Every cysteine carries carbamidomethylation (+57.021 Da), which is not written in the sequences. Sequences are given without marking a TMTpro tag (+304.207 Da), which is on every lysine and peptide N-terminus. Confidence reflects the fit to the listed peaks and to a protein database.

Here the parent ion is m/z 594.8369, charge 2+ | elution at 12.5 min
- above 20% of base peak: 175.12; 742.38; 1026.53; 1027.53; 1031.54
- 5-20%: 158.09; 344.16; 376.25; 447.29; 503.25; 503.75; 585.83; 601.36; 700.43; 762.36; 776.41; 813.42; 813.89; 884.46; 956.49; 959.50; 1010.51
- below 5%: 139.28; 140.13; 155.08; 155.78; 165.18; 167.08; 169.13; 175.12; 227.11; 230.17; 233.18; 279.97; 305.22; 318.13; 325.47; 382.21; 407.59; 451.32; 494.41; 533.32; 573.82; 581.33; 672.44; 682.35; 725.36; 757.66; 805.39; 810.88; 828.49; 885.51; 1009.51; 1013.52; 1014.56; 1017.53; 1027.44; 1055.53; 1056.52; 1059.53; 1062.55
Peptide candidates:
  AAPGVQGER [secure, 99%]
Mods: only the fixed ones | Formula: C44[13C]7H86N14[15N]2O16 | Calculated mass: 1187.6583 Da | Share of listed intensity explained: 30% | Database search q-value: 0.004 | Species: Mus musculus | Order not shown by the fragments: P3-G4
Ion assignments: 742.38 y7; 175.12 y1; 447.29 b2; 813.42 y8; 376.25 b1; 585.83 precursor-H2O²⁺; 601.36 b4; 700.43 b5; 158.09 y1-NH3; 344.16 y3-NH3; 1014.56 b8; 828.49 b6; 725.36 y7-NH3; 305.22 intact tag; 672.44 a5; 382.21 int. PGVQ; 885.51 b7

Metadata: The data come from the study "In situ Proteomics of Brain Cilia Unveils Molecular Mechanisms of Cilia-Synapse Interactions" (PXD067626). The analysed material came from Mus musculus. Recorded for this sample: extract: streptavidin-enriched biotinylated proteins; fraction: fraction 3. Cleavage enzyme: trypsin. Fragmentation used: HCD.